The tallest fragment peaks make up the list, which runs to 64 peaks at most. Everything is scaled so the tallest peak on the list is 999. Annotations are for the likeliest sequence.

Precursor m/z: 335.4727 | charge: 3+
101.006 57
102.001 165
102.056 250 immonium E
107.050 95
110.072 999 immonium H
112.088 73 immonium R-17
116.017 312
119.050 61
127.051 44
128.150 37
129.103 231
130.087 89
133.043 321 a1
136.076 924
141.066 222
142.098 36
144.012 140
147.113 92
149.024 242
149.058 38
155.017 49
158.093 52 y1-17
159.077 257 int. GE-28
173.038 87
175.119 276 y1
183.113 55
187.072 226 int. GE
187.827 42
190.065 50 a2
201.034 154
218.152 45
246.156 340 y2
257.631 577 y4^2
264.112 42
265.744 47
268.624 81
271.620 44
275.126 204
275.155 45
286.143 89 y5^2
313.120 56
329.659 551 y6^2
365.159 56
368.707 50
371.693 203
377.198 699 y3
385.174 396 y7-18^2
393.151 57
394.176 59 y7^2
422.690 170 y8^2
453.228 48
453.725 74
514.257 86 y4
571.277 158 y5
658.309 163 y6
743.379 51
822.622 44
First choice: C[+57.0215]GESGHMAR (99%)
Modifications: carbamidomethylation on C1; Calculated mass: 1003.3964 Da; Error: -0.1 ppm; Matched intensity: 57%; Backbone bonds with an ion: 8 of 8; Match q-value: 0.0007; Protein's organism: Oryza sativa; Observed mass: 1003.396 Da

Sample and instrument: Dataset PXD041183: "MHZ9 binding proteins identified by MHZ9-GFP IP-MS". The sample originates from Oryza sativa. Proteins were proteolysed with trypsin. Run on Q Exactive.